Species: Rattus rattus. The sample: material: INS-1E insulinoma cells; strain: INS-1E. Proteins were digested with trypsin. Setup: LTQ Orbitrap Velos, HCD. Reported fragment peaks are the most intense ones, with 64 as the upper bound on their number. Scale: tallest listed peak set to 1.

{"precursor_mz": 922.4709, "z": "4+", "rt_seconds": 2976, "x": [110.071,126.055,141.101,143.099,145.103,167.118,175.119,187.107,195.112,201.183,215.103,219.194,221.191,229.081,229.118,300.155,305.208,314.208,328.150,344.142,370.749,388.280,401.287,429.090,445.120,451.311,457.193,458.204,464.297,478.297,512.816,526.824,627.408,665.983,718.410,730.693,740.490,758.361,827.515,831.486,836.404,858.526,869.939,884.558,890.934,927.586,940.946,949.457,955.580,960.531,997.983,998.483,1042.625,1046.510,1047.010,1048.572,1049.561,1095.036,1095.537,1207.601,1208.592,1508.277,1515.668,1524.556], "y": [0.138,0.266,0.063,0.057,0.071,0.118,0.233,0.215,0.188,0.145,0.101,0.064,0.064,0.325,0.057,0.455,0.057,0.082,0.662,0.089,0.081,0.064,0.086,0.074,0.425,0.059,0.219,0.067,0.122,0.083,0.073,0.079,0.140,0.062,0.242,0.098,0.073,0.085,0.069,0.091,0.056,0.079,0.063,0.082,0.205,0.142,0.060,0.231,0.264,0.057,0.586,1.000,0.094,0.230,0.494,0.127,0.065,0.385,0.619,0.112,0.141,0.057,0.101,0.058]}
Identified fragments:
- H immonium, 110.071
- int. PP-CO, 167.118
- y1, 175.119
- int. DV-CO, 187.107
- int. PP, 195.112
- int. DV, 215.103
- b2, 229.081
- int. VE, 229.118
- a3, 300.155
- tag ion, 305.208
- b3, 328.150
- int. DVE, 344.142
- y3, 401.287
- b4, 457.193
- b4 isotope, 458.204
- int. PPK[+304.2054], 627.408
- y6, 718.410
- int. PPK[+304.2054]L, 740.490
- y14++, 758.361
- y7, 831.486
- y16++, 836.404
- int. PK[+304.2054]LSGA, 858.526
- int. PPK[+304.2054]LSG, 884.558
- y18-NH3++, 940.946
- y18++, 949.457
- y8, 960.531
- y19++, 997.983
- y19++ isotope, 998.483
- y20++, 1046.510
- y20++ isotope, 1047.010
- y21++, 1095.036
- y21++ isotope, 1095.537
- y10, 1207.601
- y10 isotope, 1208.592
Proposed sequence: [+42.0106]-ADVESPPK[+304.2054]LSGAPPPPEGVGGGHC[+57.0215]SEISTELIR [almost certain]
Chemical formula: C152[13C]7H256N43[15N]O54S; Precursor error: -0.5 ppm; Intensity explained: 70%; Cleavages seen: 15 of 32; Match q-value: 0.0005; Protein: Conserved oligomeric Golgi complex subunit 4 (Cog4, A6IZ72); Position in protein: 2-34; Measured neutral mass: 3685.854 Da